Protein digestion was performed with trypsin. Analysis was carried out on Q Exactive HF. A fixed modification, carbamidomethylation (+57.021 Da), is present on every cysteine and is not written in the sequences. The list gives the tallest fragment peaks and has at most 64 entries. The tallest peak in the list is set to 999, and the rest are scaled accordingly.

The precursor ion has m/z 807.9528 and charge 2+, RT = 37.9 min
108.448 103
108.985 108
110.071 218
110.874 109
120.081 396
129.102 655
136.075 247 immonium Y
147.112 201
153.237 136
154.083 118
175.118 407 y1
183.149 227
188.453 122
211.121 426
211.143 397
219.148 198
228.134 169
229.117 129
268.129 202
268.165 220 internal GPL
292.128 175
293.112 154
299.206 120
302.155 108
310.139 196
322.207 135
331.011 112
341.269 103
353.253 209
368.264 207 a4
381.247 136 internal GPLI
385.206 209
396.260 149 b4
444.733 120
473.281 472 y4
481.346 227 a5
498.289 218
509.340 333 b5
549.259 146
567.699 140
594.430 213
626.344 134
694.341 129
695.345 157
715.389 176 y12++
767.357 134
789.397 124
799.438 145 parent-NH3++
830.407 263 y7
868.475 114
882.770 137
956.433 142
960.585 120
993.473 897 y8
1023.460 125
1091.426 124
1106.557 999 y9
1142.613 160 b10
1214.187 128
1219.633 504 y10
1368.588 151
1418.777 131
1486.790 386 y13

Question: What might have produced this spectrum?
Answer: KGPLIIYNQDQGIR (0.99)

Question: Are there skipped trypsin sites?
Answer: The count is 1, after K1.

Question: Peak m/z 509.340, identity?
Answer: The ion b5 gives the peak at m/z 509.340; it corresponds to the first 5 residues (KGPLI), charge 1+.

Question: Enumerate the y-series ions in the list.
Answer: y1, y4, y7, y8, y9, y10, y12 and y13.

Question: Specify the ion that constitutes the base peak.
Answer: The peak at m/z 1106.557 is the ion y9, which here means the last 9 residues (IYNQDQGIR), charge 1+.